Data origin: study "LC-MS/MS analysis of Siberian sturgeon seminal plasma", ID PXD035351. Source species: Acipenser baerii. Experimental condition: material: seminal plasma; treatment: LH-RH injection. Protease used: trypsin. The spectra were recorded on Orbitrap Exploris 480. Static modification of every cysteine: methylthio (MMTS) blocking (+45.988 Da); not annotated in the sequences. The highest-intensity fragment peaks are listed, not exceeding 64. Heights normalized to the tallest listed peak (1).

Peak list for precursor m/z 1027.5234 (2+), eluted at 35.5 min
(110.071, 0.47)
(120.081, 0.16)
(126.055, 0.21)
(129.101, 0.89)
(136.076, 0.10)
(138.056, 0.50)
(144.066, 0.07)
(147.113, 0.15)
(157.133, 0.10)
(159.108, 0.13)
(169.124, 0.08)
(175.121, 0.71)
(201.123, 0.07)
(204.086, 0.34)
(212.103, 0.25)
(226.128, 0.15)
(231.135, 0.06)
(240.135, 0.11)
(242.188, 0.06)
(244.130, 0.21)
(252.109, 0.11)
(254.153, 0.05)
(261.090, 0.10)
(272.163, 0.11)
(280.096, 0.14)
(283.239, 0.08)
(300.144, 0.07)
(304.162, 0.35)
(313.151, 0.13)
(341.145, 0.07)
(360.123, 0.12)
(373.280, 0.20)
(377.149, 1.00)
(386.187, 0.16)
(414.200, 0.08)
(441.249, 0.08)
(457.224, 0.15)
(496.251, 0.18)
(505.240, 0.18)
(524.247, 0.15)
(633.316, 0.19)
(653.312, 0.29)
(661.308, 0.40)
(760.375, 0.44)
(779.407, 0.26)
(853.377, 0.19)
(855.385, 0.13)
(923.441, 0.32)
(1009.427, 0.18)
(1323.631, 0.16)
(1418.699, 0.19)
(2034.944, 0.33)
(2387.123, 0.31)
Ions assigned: 377.15 = y3; 110.07 = imm H; 760.38 = b7; 661.31 = b6; 923.44 = b8; 653.31 = b12-H2O++; 633.32 = a6; 1418.70 = b13-H2O; 496.25 = a5; 505.24 = y4; 1323.63 = b12; 524.25 = b5; 280.10 = y2; 313.15 = y3-CH4SO; 360.12 = y3-NH3; 272.16 = b3; 136.08 = imm Y; 157.13 = a2; 441.25 = y4-CH4SO; 254.15 = b3-H2O
Assignment: ALSDHHVYLEGTLLKPNM[+15.9949]
Confidence: possible, 60%
Close rivals: ALSDHHVYLEGTLLKP[+15.9949]NM, unlikely, 35%
The peaks do not settle the modification site.
Measured neutral mass: 2053.032 Da